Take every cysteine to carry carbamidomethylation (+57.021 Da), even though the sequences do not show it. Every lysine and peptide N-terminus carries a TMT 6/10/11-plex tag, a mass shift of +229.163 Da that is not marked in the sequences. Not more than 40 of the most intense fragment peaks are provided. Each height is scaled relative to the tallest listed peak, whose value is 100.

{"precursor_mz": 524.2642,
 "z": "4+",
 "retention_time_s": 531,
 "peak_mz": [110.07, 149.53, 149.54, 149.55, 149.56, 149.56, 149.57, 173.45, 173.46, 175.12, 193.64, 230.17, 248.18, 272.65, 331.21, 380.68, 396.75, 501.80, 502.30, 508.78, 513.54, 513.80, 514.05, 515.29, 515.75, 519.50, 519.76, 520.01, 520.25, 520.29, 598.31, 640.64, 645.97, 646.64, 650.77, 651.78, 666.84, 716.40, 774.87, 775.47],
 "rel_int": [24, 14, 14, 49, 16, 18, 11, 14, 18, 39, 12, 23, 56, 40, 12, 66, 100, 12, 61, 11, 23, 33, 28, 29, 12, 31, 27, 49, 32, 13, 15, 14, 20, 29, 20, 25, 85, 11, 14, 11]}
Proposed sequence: RCTDHNCEPYKR - 99%
Mass error: -1.1 ppm; Intensity explained: 42%; Bonds covered: 6 of 11; From protein: Zona pellucida-binding protein 1 (ZPBP, Q9BS86); Position in protein: 247-258; Residues the ladder does not order: T3-D4, N6-E8, P9-K11
Assignments:
396.75: y_4^2+
666.84: y_8^2+
520.01: precursor-NH3^4+
175.12: y_1
520.25: precursor-NH3^4+ 13C
519.76: precursor-H2O^4+
651.78: b_8^2+
110.07: Imm-H
230.17: tag ion
598.31: y_7^2+
640.64: b_11^3+
774.87: y_10^2+
193.64: b_1^2+
775.47: y_4-NH3

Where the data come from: Taxon: Homo sapiens. Conditions of this sample: material: sperm from semen; clinical group: normal. Enzymatic digestion was performed using trypsin. Mass spectrometer Orbitrap Fusion, fragmentation HCD.